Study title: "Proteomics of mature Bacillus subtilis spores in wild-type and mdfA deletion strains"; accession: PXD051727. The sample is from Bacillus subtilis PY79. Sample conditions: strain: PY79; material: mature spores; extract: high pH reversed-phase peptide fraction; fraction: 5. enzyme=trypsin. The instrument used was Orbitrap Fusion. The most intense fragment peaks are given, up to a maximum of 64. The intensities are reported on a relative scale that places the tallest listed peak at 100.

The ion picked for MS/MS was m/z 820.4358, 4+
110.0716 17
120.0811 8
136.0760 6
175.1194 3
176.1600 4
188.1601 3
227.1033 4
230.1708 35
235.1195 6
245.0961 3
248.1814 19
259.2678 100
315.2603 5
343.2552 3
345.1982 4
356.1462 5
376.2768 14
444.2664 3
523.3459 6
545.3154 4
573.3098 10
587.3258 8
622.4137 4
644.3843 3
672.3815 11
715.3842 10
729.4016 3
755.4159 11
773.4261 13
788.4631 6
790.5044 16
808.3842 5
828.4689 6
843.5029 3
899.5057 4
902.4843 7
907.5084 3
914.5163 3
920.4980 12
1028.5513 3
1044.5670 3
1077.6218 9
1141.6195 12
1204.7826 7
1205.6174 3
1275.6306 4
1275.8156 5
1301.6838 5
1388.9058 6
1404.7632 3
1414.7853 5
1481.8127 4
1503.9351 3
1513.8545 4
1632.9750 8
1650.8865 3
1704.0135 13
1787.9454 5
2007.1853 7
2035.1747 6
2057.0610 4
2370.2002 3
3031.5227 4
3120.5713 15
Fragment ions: imm(H) (110.0716), imm(F) (120.0811), imm(Y) (136.0760), tag ion (230.1708), b1 (345.1982), internal PEE (356.1462), y1 (376.2768), b2 (444.2664), y2 (523.3459), a3 (545.3154), b3 (573.3098), y3 (622.4137), a4 (644.3843), b4 (672.3815), b5-H2O (755.4159), b5 (773.4261), y5 (790.5044), y12-H2O++ (843.5029), b6-H2O (902.4843), b6 (920.4980), y7 (1204.7826), b9 (1275.6306), y8 (1275.8156), y9 (1388.9058), y10 (1503.9351), y11 (1632.9750), y12 (1704.0135)
Putative peptide: [TMT6plex]-DVEVTFPEEYHAEDLAGK[TMT6plex]PAVFK[TMT6plex]
Estimated probability: 0.90
Formula: C143[13C]12H235N30[15N]3O44; Error: -10.3 ppm; Explained intensity: 45%; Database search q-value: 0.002; Measured neutral mass: 3277.714 Da; Order not fixed by the main ion series: P7-E9, Y10-H11, G17-K18, P19-A20